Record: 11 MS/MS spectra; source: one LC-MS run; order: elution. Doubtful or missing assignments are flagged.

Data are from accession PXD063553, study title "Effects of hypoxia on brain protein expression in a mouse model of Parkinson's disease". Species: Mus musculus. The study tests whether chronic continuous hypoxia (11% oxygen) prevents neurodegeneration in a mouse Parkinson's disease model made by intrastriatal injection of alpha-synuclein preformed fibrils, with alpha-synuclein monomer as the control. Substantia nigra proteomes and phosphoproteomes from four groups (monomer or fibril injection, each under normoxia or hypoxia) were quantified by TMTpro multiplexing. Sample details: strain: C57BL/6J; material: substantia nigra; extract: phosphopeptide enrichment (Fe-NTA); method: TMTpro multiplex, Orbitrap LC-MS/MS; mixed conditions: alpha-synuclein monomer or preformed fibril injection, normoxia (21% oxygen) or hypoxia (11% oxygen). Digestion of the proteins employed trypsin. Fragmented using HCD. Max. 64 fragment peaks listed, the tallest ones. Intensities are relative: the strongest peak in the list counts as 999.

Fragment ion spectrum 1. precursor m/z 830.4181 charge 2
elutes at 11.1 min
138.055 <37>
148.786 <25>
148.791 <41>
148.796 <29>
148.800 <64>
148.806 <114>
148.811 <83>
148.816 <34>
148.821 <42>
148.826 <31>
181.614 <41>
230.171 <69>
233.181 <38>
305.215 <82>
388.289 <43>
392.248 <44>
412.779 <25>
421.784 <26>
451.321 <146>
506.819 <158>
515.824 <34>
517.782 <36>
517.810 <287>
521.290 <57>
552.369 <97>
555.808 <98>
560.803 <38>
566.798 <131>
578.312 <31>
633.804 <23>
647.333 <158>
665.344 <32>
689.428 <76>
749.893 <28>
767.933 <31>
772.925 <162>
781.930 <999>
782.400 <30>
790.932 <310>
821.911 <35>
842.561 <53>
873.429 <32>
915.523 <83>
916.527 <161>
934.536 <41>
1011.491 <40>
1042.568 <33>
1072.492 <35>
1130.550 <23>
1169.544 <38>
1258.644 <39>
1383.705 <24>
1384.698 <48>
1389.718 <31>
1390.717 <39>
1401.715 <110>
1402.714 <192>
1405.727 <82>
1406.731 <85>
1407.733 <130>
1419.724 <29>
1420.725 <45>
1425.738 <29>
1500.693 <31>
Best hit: [TMTpro]-SEGS[Phospho]PEHTK[TMTpro]
Probability: 90%
Error: +3.3 ppm | Protein's organism: Mus musculus
Annotated peaks:
305.215  tag ion
392.248  b1
451.321  y1
521.290  b2
552.369  y2
578.312  b3
647.333  b4-H3PO4
689.428  y3
821.911  precursor-NH3²⁺
873.429  b6-H3PO4
915.523  y5

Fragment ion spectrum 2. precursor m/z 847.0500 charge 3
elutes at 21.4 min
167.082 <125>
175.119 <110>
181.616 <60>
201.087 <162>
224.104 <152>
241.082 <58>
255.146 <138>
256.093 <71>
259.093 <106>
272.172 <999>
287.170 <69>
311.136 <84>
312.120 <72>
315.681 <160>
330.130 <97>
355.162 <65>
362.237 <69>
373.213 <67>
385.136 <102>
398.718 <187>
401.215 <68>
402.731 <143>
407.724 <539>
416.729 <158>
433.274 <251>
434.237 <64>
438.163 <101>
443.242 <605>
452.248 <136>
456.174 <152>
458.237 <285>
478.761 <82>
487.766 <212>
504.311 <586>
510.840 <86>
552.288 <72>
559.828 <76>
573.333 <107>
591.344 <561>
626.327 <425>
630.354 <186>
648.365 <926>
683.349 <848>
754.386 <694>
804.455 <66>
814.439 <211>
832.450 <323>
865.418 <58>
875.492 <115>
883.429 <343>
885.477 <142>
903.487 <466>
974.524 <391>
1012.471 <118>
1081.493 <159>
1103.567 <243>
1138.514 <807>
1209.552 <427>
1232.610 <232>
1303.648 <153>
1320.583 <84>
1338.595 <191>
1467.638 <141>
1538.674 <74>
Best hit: [TMTpro]-GAASGPSAAEEAGS[Phospho]EEAGPAGEPR
Probability: 99%
Error: +3.4 ppm | Protein's organism: Mus musculus
Annotated peaks:
175.119  y1
201.087  internal AE
241.082  internal EE-H2O
255.146  y2-NH3
259.093  internal EE
272.172  y2
312.120  internal AEE-H2O
330.130  internal AEE
355.162  internal EAGP
362.237  b1
401.215  y3
433.274  b2
458.237  y4
504.311  b3
573.333  b4-H2O
591.344  b4
626.327  y6
630.354  b5-H2O
648.365  b5
683.349  y7
754.386  y8
804.455  a7
814.439  b7-H2O
832.450  b7
865.418  y9-H2O
875.492  a8
883.429  y9
885.477  b8-H2O
903.487  b8
974.524  b9
1012.471  y10
1081.493  y11-H3PO4
1103.567  b10
1138.514  y12-H3PO4
1209.552  y13-H3PO4
1232.610  b11
1303.648  b12
1338.595  y14-H3PO4
1467.638  y15-H3PO4
1538.674  y16-H3PO4

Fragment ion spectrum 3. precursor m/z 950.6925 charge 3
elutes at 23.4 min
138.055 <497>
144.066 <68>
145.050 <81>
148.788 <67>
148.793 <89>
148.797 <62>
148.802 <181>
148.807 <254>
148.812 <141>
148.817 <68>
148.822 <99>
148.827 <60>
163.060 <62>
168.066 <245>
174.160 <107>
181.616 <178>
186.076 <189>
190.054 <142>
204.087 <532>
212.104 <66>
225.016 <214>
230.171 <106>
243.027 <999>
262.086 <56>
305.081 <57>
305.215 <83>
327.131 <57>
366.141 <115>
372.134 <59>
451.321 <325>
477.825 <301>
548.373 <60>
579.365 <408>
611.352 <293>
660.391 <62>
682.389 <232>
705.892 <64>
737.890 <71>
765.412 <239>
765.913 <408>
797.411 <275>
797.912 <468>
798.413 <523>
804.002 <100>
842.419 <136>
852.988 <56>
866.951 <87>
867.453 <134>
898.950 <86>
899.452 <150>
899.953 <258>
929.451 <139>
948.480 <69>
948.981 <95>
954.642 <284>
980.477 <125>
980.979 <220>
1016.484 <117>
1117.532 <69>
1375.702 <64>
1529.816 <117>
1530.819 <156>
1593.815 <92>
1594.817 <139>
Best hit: [Acetyl]-M[Oxidation]DPNC[Carbamidomethyl]SC[Carbamidomethyl]STGGSC[Carbamidomethyl]TC[Carbamidomethyl]TSSC[Carbamidomethyl]AC[Carbamidomethyl]K[TMTpro]
Probability: 90%
Error: +2.6 ppm | Protein's organism: Mus musculus
Annotated peaks:
190.054  b1
305.081  b2
305.215  tag ion
451.321  y1
611.352  y2
682.389  y3
842.419  y4
929.451  y5
1016.484  y6
1117.532  y7

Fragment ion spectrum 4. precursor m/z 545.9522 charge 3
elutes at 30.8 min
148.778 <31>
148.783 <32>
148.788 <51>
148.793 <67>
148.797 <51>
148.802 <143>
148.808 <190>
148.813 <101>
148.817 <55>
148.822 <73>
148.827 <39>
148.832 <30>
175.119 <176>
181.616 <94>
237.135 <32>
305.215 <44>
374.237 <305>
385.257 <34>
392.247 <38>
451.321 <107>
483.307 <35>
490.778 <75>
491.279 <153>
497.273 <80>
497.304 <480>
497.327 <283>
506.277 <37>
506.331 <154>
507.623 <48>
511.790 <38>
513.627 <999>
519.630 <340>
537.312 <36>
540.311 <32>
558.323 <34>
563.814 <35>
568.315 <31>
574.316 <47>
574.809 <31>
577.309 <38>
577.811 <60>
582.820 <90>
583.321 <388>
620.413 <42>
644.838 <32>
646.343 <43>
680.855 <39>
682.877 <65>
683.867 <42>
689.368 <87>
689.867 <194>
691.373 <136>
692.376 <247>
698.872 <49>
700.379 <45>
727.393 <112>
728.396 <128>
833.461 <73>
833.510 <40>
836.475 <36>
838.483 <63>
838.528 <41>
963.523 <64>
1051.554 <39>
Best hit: [TMTpro]-S[Phospho]PSPRPNMPIR
Probability: 50%
Not ruled out: [TMTpro]-SPS[Phospho]PRPNMPIR, 40%
Protein's organism: Mus musculus
Annotated peaks, taking the likeliest candidate:
175.119  y1
305.215  tag ion
385.257  y3
490.778  y8²⁺
511.790  b7-H3PO4²⁺
558.323  b3-H3PO4
577.309  b8-H3PO4²⁺
582.820  y10²⁺
727.393  y6
963.523  y8-NH3

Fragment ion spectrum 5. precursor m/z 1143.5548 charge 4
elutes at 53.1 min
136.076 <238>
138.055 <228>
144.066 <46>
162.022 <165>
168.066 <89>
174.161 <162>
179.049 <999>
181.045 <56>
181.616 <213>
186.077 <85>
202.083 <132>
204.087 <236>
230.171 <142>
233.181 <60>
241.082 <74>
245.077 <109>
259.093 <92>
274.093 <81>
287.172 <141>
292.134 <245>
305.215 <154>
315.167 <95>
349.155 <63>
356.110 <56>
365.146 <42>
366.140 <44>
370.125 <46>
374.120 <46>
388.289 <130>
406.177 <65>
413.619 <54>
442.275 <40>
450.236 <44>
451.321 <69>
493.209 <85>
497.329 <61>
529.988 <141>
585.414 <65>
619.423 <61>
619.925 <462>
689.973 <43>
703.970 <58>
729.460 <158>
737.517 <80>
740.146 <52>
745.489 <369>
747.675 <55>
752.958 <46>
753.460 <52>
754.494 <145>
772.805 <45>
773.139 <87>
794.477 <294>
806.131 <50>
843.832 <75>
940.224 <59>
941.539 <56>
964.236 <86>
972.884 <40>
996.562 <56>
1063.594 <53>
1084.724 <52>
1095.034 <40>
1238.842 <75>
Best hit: [TMTpro]-K[TMTpro]K[TMTpro]S[Phospho]PAT[Phospho]PQAK[TMTpro]PDGAAGMAAEEEEDEYSGGLC[Carbamidomethyl]
Probability: 75%
Not ruled out: [TMTpro]-K[TMTpro]K[TMTpro]S[Phospho]PATPQAK[TMTpro]PDGAAGMAAEEEEDEY[Phospho]SGGLC[Carbamidomethyl], 10%
Protein's organism: Mus musculus
Annotated peaks, taking the likeliest candidate:
136.076  imm Y
179.049  y1
202.083  internal SGG
292.134  y2
305.215  tag ion
315.167  internal SGGL
349.155  y3
356.110  internal EED-H2O
365.146  internal YSGG
374.120  internal EED
406.177  y4
493.209  y5
585.414  b2²⁺
619.925  b3-H3PO4²⁺
703.970  b5-H3PO4²⁺
729.460  internal PQAK[TMTpro]
737.517  b1
752.958  b5²⁺
753.460  b5²⁺ 13C
794.477  b6-H3PO4²⁺
941.539  internal PQAK[TMTpro]PD
1238.842  b3-H3PO4

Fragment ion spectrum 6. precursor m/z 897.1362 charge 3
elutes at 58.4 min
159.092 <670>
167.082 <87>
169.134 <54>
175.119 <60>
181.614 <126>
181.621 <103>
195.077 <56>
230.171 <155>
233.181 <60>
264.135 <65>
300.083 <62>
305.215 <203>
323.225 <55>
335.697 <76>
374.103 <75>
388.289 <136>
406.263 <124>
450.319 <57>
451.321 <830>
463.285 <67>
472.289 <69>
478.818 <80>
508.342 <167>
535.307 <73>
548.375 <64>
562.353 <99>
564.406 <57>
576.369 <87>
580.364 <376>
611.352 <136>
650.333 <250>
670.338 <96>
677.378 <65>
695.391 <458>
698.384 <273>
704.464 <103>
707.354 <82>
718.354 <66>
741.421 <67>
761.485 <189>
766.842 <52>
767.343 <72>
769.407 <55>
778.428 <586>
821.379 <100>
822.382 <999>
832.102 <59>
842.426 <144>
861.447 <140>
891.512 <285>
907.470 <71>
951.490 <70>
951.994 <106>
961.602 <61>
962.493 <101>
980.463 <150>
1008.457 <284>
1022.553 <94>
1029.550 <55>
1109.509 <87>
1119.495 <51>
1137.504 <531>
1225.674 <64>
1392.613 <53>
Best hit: [TMTpro]-RM[Oxidation]SDAQVQT[Phospho]DPVSIGPVGK[TMTpro]
Probability: 80%
Not ruled out: [TMTpro]-RM[Oxidation]S[Phospho]DAQVQTDPVSIGPVGK[TMTpro], 5%
Protein's organism: Mus musculus
Annotated peaks, taking the likeliest candidate:
305.215  tag ion
451.321  y1
508.342  y2
677.378  b3-H2O
695.391  b3
704.464  y4
761.485  y5
766.842  b10²⁺
767.343  b10²⁺ 13C
891.512  y15-H3PO4²⁺
961.602  y7

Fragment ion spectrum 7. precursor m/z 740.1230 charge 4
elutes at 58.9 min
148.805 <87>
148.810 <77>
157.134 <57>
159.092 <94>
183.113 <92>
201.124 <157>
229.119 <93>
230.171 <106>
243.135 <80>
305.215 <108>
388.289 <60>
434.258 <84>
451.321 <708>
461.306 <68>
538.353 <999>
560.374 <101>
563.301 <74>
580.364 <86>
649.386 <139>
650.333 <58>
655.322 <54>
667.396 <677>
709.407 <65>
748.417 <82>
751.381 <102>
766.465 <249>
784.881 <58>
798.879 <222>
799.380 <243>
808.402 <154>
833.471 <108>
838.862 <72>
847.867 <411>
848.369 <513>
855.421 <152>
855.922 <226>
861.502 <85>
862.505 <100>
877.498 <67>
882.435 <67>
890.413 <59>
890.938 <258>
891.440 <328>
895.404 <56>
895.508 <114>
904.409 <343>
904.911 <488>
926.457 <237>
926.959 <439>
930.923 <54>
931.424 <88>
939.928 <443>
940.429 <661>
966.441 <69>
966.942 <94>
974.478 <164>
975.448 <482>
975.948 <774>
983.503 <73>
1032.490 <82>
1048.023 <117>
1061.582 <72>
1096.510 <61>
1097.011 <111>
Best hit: [TMTpro]-EESTGPS[Phospho]PTHTGELAAIEVESK[TMTpro]
Probability: 85%
Not ruled out: [TMTpro]-EESTGPSPT[Phospho]HTGELAAIEVESK[TMTpro], 10%
Error: +2.2 ppm | Protein's organism: Mus musculus
Annotated peaks, taking the likeliest candidate:
201.124  internal EV-CO
229.119  internal EV
243.135  internal EL
305.215  tag ion
434.258  b1
451.321  y1
538.353  y2
563.301  b2
649.386  y3-H2O
650.333  b3
655.322  b10-H3PO4²⁺
667.396  y3
751.381  b4
766.465  y4
798.879  b13-H3PO4²⁺
799.380  b13-H3PO4²⁺ 13C
808.402  b5
838.862  b13-H2O²⁺
847.867  b13²⁺
848.369  b13²⁺ 13C
855.421  b14-H3PO4²⁺
855.922  b14-H3PO4²⁺ 13C
877.498  y5-H2O
890.938  b15-H3PO4²⁺
891.440  b15-H3PO4²⁺ 13C
895.404  b14-H2O²⁺
895.508  y5
904.409  b14²⁺
904.911  b14²⁺ 13C
926.457  b16-H3PO4²⁺
926.959  b16-H3PO4²⁺ 13C
930.923  b15-H2O²⁺
931.424  b15-H2O²⁺ 13C
939.928  b15²⁺
940.429  b15²⁺ 13C
966.441  b16-H2O²⁺
966.942  b16-H2O²⁺ 13C
974.478  b7-H3PO4
975.448  b16²⁺
975.948  b16²⁺ 13C
1096.510  b18²⁺
1097.011  b18²⁺ 13C

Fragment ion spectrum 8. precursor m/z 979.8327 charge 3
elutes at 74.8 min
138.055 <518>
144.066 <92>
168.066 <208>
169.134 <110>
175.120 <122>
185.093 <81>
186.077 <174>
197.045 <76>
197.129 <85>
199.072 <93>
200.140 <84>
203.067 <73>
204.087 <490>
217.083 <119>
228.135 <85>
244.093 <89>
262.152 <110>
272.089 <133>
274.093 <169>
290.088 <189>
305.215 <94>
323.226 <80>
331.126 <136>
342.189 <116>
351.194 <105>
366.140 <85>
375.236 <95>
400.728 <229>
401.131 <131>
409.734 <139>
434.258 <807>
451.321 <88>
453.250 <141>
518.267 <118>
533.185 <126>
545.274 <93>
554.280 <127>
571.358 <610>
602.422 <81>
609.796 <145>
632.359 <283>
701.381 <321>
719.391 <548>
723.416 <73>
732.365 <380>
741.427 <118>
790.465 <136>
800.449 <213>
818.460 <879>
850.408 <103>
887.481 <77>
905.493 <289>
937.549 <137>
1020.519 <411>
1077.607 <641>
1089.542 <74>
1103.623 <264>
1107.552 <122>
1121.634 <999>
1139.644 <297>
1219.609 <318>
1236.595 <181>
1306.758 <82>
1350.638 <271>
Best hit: [TMTpro]-EPTSVSDSENIAAIPSPVTS[Phospho]PVLSR
Probability: 90%
Not ruled out: [TMTpro]-EPTSVSDSENIAAIPSPVT[Phospho]SPVLSR, 10%
Error: +2.0 ppm | Protein's organism: Mus musculus
Annotated peaks, taking the likeliest candidate:
169.134  internal PV-CO
175.120  y1
185.093  internal PS
197.129  internal PV
199.072  internal SE-H2O
200.140  internal NI-CO
203.067  internal SD
217.083  internal SE
228.135  internal NI
244.093  internal EN
262.152  y2
305.215  tag ion
331.126  internal SEN
375.236  y3
434.258  b1
518.267  y9²⁺
571.358  y5
632.359  b3
701.381  b4-H2O
719.391  b4
741.427  y7-H3PO4
790.465  a5
800.449  b5-H2O
818.460  b5
887.481  b6-H2O
905.493  b6
937.549  y9-H3PO4
1020.519  b7
1089.542  b8-H2O
1107.552  b8
1121.634  y11-H3PO4
1219.609  y11
1236.595  b9
1350.638  b10

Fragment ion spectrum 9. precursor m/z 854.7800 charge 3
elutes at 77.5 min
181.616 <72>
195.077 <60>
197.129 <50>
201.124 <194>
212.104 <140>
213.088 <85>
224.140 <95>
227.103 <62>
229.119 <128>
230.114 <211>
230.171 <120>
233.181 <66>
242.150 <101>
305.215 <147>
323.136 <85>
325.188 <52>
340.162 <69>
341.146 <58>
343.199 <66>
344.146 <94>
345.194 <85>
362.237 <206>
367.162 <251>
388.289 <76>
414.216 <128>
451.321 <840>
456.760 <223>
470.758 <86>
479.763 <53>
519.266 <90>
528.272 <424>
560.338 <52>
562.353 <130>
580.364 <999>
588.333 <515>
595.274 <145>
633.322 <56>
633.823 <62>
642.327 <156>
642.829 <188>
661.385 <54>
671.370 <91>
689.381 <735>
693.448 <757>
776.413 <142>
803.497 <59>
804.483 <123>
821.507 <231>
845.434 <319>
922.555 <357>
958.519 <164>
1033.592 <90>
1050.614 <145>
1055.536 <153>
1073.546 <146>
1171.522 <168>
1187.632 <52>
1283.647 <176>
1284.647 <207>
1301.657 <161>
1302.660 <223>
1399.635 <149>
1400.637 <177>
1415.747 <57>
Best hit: [TMTpro]-GPETSS[Phospho]LDLDIQTQLEK[TMTpro]
Probability: 95%
Error: +2.3 ppm | Protein's organism: Mus musculus
Annotated peaks:
201.124  internal LD-CO
212.104  internal QT-H2O
227.103  internal PE
229.119  internal LD
230.114  internal QT
242.150  internal IQ
305.215  tag ion
325.188  internal IQT-H2O
343.199  internal IQT
344.146  internal DLD
362.237  b1
451.321  y1
560.338  a3
562.353  y2-H2O
580.364  y2
588.333  b3
661.385  a4
671.370  b4-H2O
689.381  b4
693.448  y3
776.413  b5
803.497  y4-H2O
804.483  y4-NH3
821.507  y4
845.434  b6-H3PO4
922.555  y5
958.519  b7-H3PO4
1033.592  y6-NH3
1050.614  y6
1073.546  b8-H3PO4
1171.522  b8
1301.657  b10-H3PO4
1302.660  b10-H3PO4 13C
1399.635  b10
1400.637  b10 13C

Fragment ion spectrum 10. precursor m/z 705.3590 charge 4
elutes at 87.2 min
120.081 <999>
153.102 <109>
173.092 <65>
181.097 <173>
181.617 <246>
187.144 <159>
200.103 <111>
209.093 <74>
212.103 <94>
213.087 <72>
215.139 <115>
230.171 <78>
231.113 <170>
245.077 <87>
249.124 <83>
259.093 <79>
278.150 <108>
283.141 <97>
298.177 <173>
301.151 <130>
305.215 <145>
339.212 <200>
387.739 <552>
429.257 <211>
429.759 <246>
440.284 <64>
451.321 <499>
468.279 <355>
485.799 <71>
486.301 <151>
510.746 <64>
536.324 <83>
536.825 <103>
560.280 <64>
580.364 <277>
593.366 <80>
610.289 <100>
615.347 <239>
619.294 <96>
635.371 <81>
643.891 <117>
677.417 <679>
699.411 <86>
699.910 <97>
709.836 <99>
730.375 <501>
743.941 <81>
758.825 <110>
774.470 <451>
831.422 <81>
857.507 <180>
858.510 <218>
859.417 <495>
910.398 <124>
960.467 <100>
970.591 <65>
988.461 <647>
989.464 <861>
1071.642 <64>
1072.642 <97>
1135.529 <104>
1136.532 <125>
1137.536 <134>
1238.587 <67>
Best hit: [TMTpro]-YFDEEFTAQTITIT[Phospho]PPEK[TMTpro]
Probability: 99%
Error: +2.1 ppm | Protein's organism: Mus musculus
Annotated peaks:
120.081  imm F
173.092  internal TA
187.144  internal TI-CO
200.103  internal AQ
215.139  internal TI
231.113  internal FT-H2O
245.077  internal DE
249.124  internal FT
259.093  internal EE
283.141  internal TAQ-H2O
301.151  internal TAQ
305.215  tag ion
339.212  y3²⁺
387.739  y4²⁺
429.257  y5-H3PO4²⁺
440.284  a1
451.321  y1
468.279  b1
485.799  y6-H3PO4²⁺
536.324  y7-H3PO4²⁺
536.825  y7-H3PO4²⁺ 13C
580.364  y2
615.347  b2
677.417  y3
730.375  b3
774.470  y4
831.422  a4
857.507  y5-H3PO4
859.417  b4
960.467  a5
970.591  y6-H3PO4
988.461  b5
1071.642  y7-H3PO4
1135.529  b6
1136.532  b6 13C
1137.536  b6 13C2

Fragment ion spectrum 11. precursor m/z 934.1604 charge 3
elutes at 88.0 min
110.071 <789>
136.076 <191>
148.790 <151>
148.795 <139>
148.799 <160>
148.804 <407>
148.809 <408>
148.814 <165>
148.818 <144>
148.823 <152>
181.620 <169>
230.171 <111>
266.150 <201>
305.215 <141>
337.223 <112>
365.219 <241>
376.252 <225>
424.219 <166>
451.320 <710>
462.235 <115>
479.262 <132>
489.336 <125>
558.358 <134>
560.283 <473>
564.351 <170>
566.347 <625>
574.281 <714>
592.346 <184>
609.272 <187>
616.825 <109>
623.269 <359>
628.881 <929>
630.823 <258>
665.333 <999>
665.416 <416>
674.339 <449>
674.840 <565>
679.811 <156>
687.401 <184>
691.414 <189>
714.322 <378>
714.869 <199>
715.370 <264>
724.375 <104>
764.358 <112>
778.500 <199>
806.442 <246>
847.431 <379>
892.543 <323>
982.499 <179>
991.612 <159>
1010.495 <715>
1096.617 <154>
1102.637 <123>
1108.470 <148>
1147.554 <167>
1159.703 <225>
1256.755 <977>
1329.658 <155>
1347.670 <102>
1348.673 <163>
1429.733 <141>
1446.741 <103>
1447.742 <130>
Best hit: [TMTpro]-ALS[Phospho]EC[Carbamidomethyl]YHLSVPPAVNLVDK[TMTpro]
Probability: 99%
Error: +2.4 ppm
Annotated peaks:
110.071  imm H
136.076  imm Y
266.150  internal PPA
305.215  tag ion
365.219  internal VPPA
376.252  b1
451.320  y1
479.262  internal PPAVN
489.336  b2
558.358  b3-H3PO4
566.347  y2
574.281  b7-H3PO4²⁺
592.346  internal PPAVNL
623.269  b7²⁺
628.881  y9²⁺
630.823  b8-H3PO4²⁺
665.416  y3
674.339  b9-H3PO4²⁺
674.840  b9-H3PO4²⁺ 13C
679.811  b8²⁺
687.401  b4-H3PO4
714.322  b9-H2O²⁺
778.500  y4
847.431  b5-H3PO4
892.543  y5
991.612  y6
1010.495  b6-H3PO4
1108.470  b6
1147.554  b7-H3PO4
1159.703  y8
1256.755  y9
1347.670  b9-H3PO4
1348.673  b9-H3PO4 13C
1446.741  b10-H3PO4
1447.742  b10-H3PO4 13C